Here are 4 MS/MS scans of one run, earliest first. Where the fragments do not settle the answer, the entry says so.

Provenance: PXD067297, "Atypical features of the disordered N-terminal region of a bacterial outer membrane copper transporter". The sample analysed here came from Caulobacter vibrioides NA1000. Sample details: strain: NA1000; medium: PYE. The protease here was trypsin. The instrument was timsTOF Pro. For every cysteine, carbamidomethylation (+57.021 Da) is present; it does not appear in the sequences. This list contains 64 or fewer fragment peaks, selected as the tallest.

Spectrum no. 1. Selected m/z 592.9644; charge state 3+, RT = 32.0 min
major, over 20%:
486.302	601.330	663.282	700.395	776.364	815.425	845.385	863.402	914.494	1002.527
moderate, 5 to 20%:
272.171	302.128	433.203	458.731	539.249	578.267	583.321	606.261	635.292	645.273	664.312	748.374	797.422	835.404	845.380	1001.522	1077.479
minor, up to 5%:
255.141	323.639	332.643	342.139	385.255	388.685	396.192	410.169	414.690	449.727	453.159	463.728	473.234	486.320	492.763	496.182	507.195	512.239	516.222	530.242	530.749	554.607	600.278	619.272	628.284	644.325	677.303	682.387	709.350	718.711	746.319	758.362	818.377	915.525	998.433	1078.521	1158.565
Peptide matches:
1. HVGSN[Ammonia-loss]GAGLSVDVDTIPR	moderate
Assignments: y2-NH3 at 255.141, y2 at 272.171, y3 at 385.255, b9^2+ at 388.685, y4 at 486.302, b12-H2O^2+ at 530.242, b12^2+ at 539.249, a7 at 578.267, y5-H2O at 583.321, y5 at 601.330, b7 at 606.261, a8 at 635.292, b8-H2O at 645.273, b8 at 663.282, y6-H2O at 682.387, y6 at 700.395, a9 at 748.374, b9-H2O at 758.362, b9 at 776.364, y7-H2O at 797.422, y7 at 815.425, a10 at 835.404, b10-H2O at 845.385, b10 at 863.402, y8 at 914.494, y9 at 1001.522, b12 at 1077.479, b13-H2O at 1158.565

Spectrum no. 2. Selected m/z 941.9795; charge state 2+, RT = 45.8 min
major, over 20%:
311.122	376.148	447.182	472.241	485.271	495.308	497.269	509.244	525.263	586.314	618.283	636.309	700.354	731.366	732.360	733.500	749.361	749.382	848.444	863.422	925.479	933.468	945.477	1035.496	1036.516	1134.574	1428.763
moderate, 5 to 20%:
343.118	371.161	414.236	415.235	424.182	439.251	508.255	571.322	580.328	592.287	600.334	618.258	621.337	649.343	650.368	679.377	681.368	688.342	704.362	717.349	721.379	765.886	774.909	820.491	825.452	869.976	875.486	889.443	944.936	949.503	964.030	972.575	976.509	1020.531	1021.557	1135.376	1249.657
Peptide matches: no peptide assigned

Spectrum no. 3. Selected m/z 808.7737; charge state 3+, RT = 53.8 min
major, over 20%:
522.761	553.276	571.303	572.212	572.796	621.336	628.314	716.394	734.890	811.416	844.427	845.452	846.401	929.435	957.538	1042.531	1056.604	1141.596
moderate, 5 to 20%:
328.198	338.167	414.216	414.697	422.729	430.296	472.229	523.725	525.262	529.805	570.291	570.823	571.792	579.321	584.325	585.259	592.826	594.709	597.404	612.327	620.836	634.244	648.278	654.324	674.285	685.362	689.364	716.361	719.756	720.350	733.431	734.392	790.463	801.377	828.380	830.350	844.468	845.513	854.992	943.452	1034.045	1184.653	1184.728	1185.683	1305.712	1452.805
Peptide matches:
1. LVGQM[Oxidation]TAEPVVVQVLQGDNAVLK	high
Backbone bonds with an ion: 10 of 22
Assignments: y8-NH3^2+ at 414.216, y8^2+ at 422.729, y4 at 430.296, y11-NH3^2+ at 584.325, y11^2+ at 592.826, b6-H2O at 628.314, y7 at 716.394, b8-H2O at 828.380, y8 at 844.468, b8 at 846.401, b9 at 943.452, y9 at 957.538, b10 at 1042.531, y10 at 1056.604, b11 at 1141.596, y11 at 1184.653

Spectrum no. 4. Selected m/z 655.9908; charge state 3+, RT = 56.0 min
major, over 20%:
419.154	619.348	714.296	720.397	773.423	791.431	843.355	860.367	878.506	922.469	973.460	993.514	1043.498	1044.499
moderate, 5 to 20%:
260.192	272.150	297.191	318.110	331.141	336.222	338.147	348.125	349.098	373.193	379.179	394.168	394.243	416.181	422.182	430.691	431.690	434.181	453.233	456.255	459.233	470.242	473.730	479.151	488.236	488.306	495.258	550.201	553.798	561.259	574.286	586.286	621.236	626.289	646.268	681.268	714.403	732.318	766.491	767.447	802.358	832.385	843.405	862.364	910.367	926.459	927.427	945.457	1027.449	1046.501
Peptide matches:
1. IGCMVNGAGLAMATMDIIK	very high
Backbone bonds with an ion: 11 of 18
Assignments: y2 at 260.192, b3 at 331.141, int. GCM at 349.098, int. GLAM at 373.193, y8-NH3^2+ at 453.233, y4 at 488.306, y10^2+ at 553.798, b5 at 561.259, y5 at 619.348, b7-H2O at 714.296, y6 at 720.397, b7 at 732.318, y7-H2O at 773.423, y7 at 791.431, b9-NH3 at 843.355, b9 at 860.367, y8 at 922.469, a10 at 945.457, b10 at 973.460, y9 at 993.514, b11 at 1044.499